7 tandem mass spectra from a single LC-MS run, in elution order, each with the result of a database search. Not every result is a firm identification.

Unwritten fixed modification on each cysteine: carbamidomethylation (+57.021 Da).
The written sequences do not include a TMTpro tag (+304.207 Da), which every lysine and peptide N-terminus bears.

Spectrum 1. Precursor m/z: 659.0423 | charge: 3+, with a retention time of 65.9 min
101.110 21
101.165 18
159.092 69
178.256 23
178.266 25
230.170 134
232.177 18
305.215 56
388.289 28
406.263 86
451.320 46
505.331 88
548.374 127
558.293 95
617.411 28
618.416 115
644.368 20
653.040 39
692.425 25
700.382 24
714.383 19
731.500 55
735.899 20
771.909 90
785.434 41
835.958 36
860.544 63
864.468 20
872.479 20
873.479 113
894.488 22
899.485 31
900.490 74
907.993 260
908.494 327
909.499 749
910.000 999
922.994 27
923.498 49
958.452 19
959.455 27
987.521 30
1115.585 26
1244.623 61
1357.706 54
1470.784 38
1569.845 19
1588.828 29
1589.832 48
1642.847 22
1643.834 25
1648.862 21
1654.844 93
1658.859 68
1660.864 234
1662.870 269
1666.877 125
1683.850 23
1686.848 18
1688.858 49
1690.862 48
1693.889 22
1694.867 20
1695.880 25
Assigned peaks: -
Assignment: unassigned

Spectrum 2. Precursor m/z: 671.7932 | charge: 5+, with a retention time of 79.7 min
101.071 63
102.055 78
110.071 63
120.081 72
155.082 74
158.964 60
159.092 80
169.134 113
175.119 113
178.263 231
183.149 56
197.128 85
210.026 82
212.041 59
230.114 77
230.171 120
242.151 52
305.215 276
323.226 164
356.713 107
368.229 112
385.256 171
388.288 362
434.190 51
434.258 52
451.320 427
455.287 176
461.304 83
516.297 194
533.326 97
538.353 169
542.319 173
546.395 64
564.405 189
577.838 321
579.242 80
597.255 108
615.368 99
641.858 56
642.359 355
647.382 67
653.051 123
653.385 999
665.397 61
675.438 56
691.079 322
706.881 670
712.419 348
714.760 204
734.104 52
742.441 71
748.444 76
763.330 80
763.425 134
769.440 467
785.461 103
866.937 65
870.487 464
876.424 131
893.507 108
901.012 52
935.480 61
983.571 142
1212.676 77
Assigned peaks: {"y1+ +R": 175.119, "y3+ +PI": 385.256, "y4+ +M": 516.297, "y5+ +V": 615.368, "y6+ +P": 712.419, "y6++": 356.713, "y7+ +G": 769.440, "y8+ +T": 870.487, "y9+ +L": 983.571, "y11+ +TQ": 1212.676, "b3++ +KGD": 455.287, "b5++ +SS": 542.319, "b6++ +A": 577.838, "b7++ +E": 642.359, "b8++ +E": 706.881, "b9++ +L": 763.425, "b10+++ +K": 653.385, "b11+++ +L": 691.079, "b12+++ +A": 714.760, "b13+++ +T": 748.444, "y3-NH3+": 368.229, "internal GP": 155.082, "internal PV-CO": 169.134, "internal PV": 197.128, "internal TQ": 230.114, "internal QL": 242.151, "internal LK": 546.395, "internal ELK": 675.438, "imm. Q": 101.071, "imm. E": 102.055, "tag ion": 305.215}
Assignment: KGDSSAEELKLATQLTGPVMPIR as its M+1 isotope [0.98]
Formula: C129[13C]21H256N32[15N]6O44S

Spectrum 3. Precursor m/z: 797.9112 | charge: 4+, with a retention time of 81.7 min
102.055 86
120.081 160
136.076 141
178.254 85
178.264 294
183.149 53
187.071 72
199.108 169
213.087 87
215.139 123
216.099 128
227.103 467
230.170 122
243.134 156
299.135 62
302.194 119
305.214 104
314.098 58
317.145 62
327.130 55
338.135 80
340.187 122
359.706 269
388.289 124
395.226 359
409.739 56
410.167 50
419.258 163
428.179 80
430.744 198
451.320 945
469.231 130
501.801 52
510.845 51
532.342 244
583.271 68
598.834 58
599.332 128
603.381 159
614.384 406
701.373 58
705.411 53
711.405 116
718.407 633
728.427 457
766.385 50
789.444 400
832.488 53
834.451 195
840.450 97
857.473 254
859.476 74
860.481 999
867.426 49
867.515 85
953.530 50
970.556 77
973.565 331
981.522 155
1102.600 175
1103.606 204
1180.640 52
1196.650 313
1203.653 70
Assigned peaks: {"y1+ +K": 451.320, "y2+ +Y": 614.384, "y3+ +N": 728.427, "y4+ +E": 857.473, "y5+ +L": 970.556, "y7+ +PE": 1196.650, "y7++": 598.834, "b1+ +N": 419.258, "b2+ +L": 532.342, "b3+ +A": 603.381, "b4+ +D": 718.407, "b5+ +A": 789.444, "b6+ +A": 860.481, "b7+ +I": 973.565, "b8+ +E": 1102.600, "b9+ +T": 1203.653, "y3-NH3+": 711.405, "y4-NH3+": 840.450, "y5-NH3+": 953.530, "b4-NH3+": 701.373, "a6+": 832.488, "internal AD": 187.071, "internal EP-CO": 199.108, "internal IE-CO": 215.139, "internal TN": 216.099, "internal EP": 227.103, "internal IE": 243.134, "internal TNT-H2O": 299.135, "internal TNT": 317.145, "internal LEP": 340.187, "internal LEPE": 469.231, "internal PELEN": 583.271, "imm. E": 102.055, "imm. Y": 136.076, "tag ion": 305.214, "y7++ 13C": 599.332, "b8+ 13C": 1103.606}
Assignment: NLADAAIETNTEDSLEPELENYK as its M+1 isotope [0.98]
Formula: C125[13C]14H221N29[15N]4O51

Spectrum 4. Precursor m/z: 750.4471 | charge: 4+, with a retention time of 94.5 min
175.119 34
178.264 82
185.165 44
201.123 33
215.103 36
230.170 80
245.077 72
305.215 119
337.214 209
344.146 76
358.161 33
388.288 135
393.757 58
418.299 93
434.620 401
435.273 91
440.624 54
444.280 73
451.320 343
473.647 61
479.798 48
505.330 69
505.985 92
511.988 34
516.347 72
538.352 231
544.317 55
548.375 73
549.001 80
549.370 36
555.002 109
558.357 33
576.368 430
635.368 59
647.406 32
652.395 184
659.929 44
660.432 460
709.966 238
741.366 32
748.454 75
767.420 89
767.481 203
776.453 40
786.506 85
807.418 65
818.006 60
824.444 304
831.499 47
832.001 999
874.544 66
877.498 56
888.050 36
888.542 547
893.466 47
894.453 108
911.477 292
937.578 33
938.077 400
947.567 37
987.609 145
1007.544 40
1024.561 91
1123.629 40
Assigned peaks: {"y1+ +K": 451.320, "y2+ +S": 538.352, "y3+ +N": 652.395, "y4+ +D": 767.420, "y5+ +G": 824.444, "y6+ +S": 911.477, "y7+ +L": 1024.561, "y8+ +V": 1123.629, "b1+ +I": 418.299, "b2+ +S": 505.330, "b3+ +A": 576.368, "b5+ +PL": 786.506, "b7++ +TK": 660.432, "b8++ +V": 709.966, "b9++ +D": 767.481, "b10++ +E": 832.001, "b11++ +I": 888.542, "b12++ +V": 938.077, "b13++ +V": 987.609, "y3-NH3+": 635.368, "y5-NH3+": 807.418, "y6-H2O+": 893.466, "y6-NH3+": 894.453, "b3-H2O+": 558.357, "a3+": 548.375, "internal LS": 201.123, "internal VD": 215.103, "internal DE": 245.077, "internal VDE": 344.146, "internal DEI": 358.161, "internal KVD": 647.406, "internal TKVD": 748.454, "internal KVDE": 776.453, "tag ion": 305.215}
Assignment: ISAPLTKVDEIVVLSGDNSK as its M+1 isotope [0.99]
Formula: C115[13C]21H232N26[15N]6O41

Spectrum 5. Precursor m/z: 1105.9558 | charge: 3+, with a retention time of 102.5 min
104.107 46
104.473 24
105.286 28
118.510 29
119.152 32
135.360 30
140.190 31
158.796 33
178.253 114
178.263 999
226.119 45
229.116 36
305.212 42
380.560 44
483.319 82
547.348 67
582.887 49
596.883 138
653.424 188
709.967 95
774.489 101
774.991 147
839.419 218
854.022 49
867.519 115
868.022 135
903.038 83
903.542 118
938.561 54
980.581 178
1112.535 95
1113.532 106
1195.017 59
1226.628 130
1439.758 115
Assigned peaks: {"y8+": 839.419, "y10+ +CL": 1112.535, "y13+ +TLL": 1439.758, "b3++ +LKD": 483.319, "b4++ +Q": 547.348, "b5++ +V": 596.883, "b6++ +L": 653.424, "b7++ +L": 709.967, "b8++ +E": 774.489, "b10++ +GE": 867.519, "b11++ +A": 903.038, "b12++ +A": 938.561, "tag ion": 305.212, "b8++ 13C": 774.991, "b10++ 13C": 868.022, "b11++ 13C": 903.542, "y10+ 13C": 1113.532}
Assignment: LKDQVLLEGEAATLLCLPAACPAPR as its M+1 isotope [0.90]
Formula: C134[13C]14H250N34[15N]4O42S2

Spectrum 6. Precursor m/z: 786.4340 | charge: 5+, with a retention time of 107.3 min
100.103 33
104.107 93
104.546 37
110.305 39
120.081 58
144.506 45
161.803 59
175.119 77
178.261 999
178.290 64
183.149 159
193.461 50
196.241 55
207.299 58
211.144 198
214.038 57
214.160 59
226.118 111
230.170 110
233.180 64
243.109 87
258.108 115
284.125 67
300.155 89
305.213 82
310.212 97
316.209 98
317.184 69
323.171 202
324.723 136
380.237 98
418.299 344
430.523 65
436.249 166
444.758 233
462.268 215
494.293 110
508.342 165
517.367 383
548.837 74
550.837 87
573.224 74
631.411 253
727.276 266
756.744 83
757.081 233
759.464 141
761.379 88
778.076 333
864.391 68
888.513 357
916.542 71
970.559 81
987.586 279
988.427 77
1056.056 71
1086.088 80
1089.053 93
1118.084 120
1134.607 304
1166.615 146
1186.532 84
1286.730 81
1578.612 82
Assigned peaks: {"y1+ +R": 175.119, "y4+ +SIS": 462.268, "y16++": 1118.084, "y17++ +P": 1166.615, "y17+++": 778.076, "b1+ +L": 418.299, "b2+ +V": 517.367, "b3+ +N": 631.411, "b4+ +Q": 759.464, "b5+ +E": 888.513, "b6+ +V": 987.586, "b9+ +LAD": 1286.730, "y7-CH4SO+": 761.379, "y10-CH4SO+": 1186.532, "y16-CH4SO++": 1086.088, "y17-CH4SO++": 1134.607, "b6-NH3+": 970.559, "internal ADP": 284.125, "internal LAD": 300.155, "internal PLV": 310.212, "internal PPQ": 323.171, "imm. F": 120.081, "tag ion": 305.213}
Assignment: LVNQEVLADPLVPPQLTIKDFYM[Oxidation]TDSISR as its M+1 isotope [0.90]
Formula: C165[13C]14H290N38[15N]4O53S

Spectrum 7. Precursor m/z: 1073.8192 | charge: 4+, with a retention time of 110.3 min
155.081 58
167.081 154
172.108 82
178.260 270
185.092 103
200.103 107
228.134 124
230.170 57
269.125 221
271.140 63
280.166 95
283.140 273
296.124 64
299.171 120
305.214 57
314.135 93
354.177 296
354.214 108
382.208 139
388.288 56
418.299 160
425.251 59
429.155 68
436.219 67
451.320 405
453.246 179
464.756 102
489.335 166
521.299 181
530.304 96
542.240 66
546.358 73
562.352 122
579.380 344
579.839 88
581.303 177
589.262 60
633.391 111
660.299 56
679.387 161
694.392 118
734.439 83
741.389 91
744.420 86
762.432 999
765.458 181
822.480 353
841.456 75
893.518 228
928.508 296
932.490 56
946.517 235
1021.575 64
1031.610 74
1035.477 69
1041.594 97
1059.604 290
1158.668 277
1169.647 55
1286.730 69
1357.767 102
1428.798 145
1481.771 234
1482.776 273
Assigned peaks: {"y1+ +K": 451.320, "y2+ +Q": 579.380, "y3+ +W": 765.458, "y4+ +G": 822.480, "y5+ +A": 893.518, "y6+ +Q": 1021.575, "y10+": 1481.771, "y10++": 741.389, "b1+ +L": 418.299, "b2+ +A": 489.335, "b3+ +G": 546.358, "b4+ +S": 633.391, "b5+ +E": 762.432, "b7+ +PS": 946.517, "b8+ +L": 1059.604, "b9+ +V": 1158.668, "b10+ +Q": 1286.730, "b11+ +A": 1357.767, "b12+ +A": 1428.798, "y2-NH3+": 562.352, "b5-H2O+": 744.420, "b7-H2O+": 928.508, "b8-H2O+": 1041.594, "a5+": 734.439, "a8+": 1031.610, "internal PG": 155.081, "internal PS-H2O": 167.081, "internal QA-CO": 172.108, "internal PS": 185.092, "internal QA": 200.103, "internal VQ": 228.134, "internal PGN": 269.125, "internal QAA": 271.140, "internal PGQ": 283.140, "internal SEP-H2O": 296.124, "internal VQA": 299.171, "internal SEP": 314.135, "internal APGQ": 354.177, "internal PGNI": 382.208, "internal CPGN": 429.155, "internal PGQAV": 453.246, "internal PGQAVQ": 581.303, "internal PSEFQ": 589.262, "internal PSEFQA": 660.299, "tag ion": 305.214, "y10+ 13C": 1482.776}
Assignment: LAGSEPSLVQAAPGQAVQLFCPGNIPSEFQAGWQK as its M+1 isotope [0.80]; alternatively LAGSEPSLVQAAPGQAVQLFCPGN[Deamidated]IPSEFQAGWQK [0.15]
Deamidation and a 13C precursor both add about 1 Da.

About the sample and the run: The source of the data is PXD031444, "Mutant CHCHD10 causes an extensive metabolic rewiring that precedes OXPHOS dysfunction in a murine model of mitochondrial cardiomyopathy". The sample was taken from Mus musculus. Recorded for this sample: material: heart. The proteins had been digested by trypsin. Instrument: Orbitrap Fusion Lumos; fragmentation: HCD.